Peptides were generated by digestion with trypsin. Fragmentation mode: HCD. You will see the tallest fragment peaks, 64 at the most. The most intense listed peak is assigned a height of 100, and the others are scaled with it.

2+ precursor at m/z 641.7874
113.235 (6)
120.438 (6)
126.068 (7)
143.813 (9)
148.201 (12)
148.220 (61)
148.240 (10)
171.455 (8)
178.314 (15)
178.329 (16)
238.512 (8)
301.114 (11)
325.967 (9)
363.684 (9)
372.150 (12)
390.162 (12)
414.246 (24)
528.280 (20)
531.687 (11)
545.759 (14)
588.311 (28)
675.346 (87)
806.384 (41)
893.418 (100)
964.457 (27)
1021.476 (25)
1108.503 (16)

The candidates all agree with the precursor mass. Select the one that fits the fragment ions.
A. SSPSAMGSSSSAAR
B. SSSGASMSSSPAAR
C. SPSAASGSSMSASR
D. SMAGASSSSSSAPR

Answer B: SSSGASMSSSPAAR. How many b and y ions match? 1 for A, 9 for B, 0 for C and 0 for D.

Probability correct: 0.99
Fragment ions: 301.114 is b4-H2O+, 372.150 is b5-H2O+, 390.162 is b5+, 414.246 is y4+, 588.311 is y6+, 675.346 is y7+, 806.384 is y8+, 893.418 is y9+, 964.457 is y10+, 1021.476 is y11+, 1108.503 is y12+